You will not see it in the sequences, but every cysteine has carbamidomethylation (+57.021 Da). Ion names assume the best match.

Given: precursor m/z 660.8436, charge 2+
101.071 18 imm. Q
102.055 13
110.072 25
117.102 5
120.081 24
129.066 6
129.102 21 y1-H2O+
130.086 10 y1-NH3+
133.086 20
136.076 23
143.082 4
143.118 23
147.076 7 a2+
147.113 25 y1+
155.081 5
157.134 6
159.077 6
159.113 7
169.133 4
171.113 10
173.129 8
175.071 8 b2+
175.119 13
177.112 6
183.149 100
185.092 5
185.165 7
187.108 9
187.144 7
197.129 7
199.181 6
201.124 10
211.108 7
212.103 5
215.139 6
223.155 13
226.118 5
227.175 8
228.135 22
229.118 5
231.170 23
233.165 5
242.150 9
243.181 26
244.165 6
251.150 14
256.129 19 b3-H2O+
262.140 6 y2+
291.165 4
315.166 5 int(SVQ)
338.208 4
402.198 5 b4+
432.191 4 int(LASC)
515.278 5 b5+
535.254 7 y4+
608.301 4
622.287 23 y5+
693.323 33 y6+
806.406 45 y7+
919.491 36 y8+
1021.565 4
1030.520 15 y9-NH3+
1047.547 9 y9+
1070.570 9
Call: SSVQLLASCIDK 0.99
Modified residues: only the fixed ones
Molecular formula: C55H97N15O20S
Mass error: -2.2 ppm
Observed mass: 1319.673 Da

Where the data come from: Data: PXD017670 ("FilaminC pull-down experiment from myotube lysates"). The study's record names Homo sapiens and Mus musculus. Conditions of this sample: strain: C2 myotubes; material: myotube lysate pull-down eluate (gel band). The protease here was trypsin. The instrument was Q Exactive. The software merged each recognised isotope cluster into one peak at charge 1.